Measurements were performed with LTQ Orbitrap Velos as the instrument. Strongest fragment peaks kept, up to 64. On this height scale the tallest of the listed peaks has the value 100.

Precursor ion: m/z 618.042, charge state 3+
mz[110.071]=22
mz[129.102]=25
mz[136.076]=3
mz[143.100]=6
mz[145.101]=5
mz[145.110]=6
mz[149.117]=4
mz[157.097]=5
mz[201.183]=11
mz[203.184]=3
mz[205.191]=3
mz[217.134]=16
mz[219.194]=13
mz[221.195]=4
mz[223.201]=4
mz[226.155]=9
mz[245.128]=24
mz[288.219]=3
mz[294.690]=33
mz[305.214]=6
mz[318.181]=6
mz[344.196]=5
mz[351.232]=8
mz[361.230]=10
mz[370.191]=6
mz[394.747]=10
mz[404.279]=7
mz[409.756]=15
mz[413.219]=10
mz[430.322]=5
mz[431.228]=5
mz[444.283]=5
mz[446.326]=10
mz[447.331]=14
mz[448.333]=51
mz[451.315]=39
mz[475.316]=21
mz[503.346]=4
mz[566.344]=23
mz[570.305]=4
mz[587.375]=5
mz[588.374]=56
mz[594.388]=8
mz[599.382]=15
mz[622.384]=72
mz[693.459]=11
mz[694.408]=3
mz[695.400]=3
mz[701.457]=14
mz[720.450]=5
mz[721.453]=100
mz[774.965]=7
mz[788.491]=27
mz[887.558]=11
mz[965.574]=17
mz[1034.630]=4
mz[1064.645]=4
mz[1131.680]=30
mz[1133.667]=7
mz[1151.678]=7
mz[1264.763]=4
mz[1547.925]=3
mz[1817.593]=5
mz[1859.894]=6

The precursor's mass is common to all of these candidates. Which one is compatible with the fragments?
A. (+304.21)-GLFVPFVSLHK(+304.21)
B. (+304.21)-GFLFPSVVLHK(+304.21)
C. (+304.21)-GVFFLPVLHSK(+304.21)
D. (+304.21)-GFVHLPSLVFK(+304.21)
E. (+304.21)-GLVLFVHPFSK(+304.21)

Answer: A
Matched b and y ions: 19 for A, 9 for B, 8 for C, 2 for D and 3 for E.

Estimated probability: 99%
Fragment annotation: 721.453 [b4+]; 622.384 [b3+]; 588.374 [y2+]; 451.315 [y1+]; 294.690 [y2++]; 1131.680 [y7+]; 788.491 [y4+]; 245.128 [PF internal]; 566.344 [y7++]; 110.071 [H immonium]; 475.316 [b2+]; 965.574 [b6+]; 217.134 [PF-CO internal]; 701.457 [y3+]; 693.459 [a4+]; 887.558 [y5+]; 394.747 [y4++]; 351.232 [y3++]; 594.388 [a3+]; 1151.678 [b8+]; 1133.667 [b8-H2O+]; 305.214 [intact tag]; 444.283 [y5++]; 344.196 [FVP internal]; 431.228 [PFVS internal]; 1034.630 [y6+]; 1264.763 [b9+]; 1064.645 [b7+]